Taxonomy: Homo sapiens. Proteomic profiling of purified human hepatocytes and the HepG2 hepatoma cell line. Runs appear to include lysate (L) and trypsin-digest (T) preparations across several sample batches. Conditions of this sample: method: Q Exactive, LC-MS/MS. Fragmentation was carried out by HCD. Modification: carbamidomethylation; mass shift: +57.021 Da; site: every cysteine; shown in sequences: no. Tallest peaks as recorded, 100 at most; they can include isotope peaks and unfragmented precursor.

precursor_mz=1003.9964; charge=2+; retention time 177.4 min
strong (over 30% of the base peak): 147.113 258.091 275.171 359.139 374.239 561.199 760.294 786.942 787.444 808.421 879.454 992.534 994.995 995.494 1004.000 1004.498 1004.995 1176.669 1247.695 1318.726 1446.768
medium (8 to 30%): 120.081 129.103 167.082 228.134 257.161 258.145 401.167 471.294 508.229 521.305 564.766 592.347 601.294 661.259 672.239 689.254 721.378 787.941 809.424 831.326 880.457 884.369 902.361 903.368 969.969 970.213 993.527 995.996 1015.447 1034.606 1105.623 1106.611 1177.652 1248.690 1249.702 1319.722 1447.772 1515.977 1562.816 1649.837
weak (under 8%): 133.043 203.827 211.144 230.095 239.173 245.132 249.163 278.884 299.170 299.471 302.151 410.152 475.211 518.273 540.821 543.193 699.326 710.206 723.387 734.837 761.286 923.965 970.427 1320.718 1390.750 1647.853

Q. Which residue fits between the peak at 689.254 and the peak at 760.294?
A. Gap 71.040: alanine (A), residue mass 71.037.

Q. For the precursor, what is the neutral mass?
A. Using (m/z − 1.00728) × 2, the mass is 2005.978 Da.

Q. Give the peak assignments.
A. y1+ 147.11 | y2+ 275.17 | y3+ 374.24 | y4+ 521.31 | y5+ 592.35 | y6+ 721.38 | y7+ 808.42 | y8+ 879.45 | y9+ 992.53 | y10+ 1105.62 | y11+ 1176.67 | y12+ 1247.70 | y13+ 1318.73 | y15+ 1446.77 | y19++ 923.97 | b2+ 258.09 | b3+ 359.14 | b5+ 561.20 | b7+ 689.25 | b8+ 760.29 | b9+ 831.33 | b10+ 902.36 | b11+ 1015.45 | y1-H2O+ 129.10 | y2-H2O+ 257.16 | y2-NH3+ 258.15 | b5-H2O+ 543.19 | b10-H2O+ 884.37 | a1+ 133.04 | a2+ 230.10 | a7+ 661.26 | precursor-H2O++ 995.00 | precursor++ 1004.00 | internal VQ 228.13 | internal PTSD 401.17 | imm(F) 120.08 | y7+ M+1 809.42 | y8+ M+1 880.46 | b10+ M+1 903.37 | precursor-H2O++ M+1 995.49 | precursor-H2O++ M+2 996.00 | precursor++ M+1 1004.50 | precursor++ M+2 1005.00 | y12+ M+1 1248.69 | y12+ M+2 1249.70 | y13+ M+1 1319.72 | y13+ M+2 1320.72 | y15+ M+1 1447.77

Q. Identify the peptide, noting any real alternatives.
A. CPTSDGAAAAILASEAFVQK
Probability correct: 0.99

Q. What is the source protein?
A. Sterol carrier protein 2 (SCP2, P22307), residues 225 to 244.

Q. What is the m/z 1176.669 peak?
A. The annotation at m/z 1176.669 is y11+, which stands for the last 11 residues (AILASEAFVQK), charge 1+.

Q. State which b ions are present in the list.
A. b2, b3, b5, b7, b8, b9, b10 and b11.